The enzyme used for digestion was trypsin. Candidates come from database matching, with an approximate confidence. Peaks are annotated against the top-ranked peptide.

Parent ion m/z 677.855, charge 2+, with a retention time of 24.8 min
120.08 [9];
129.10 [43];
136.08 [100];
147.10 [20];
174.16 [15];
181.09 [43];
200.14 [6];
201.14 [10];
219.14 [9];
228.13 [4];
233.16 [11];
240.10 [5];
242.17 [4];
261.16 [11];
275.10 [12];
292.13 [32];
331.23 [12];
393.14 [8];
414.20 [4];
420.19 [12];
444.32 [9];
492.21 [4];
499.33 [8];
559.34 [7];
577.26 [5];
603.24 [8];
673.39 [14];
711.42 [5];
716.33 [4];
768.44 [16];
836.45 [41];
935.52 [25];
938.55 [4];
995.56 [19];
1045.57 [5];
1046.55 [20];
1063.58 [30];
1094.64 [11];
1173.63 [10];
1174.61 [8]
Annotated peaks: 331.23 is y3, 444.32 is y4, 559.34 is y5, 673.39 is y6, 836.45 is y7, 935.52 is y8, 1063.58 is y9, 292.13 is b2, 420.19 is b3, 1045.57 is y9-H2O, 1046.55 is y9-NH3, 1173.63 is y10-H2O, 1174.61 is y10-NH3, 275.10 is b2-NH3, 200.14 is internal QV-CO, 228.13 is internal QV, 393.14 is internal YND, 414.20 is internal NDIA, 492.21 is internal VYND, 136.08 is imm Y
Proposed peptide: YQQVYNDIALK (0.99)
Formula: C62H95N15O19; Calculated mass: 1353.6929 Da; Backbone bonds with an ion: 7 of 10; Stretches of unproven order: Y1-Q2, A9-K11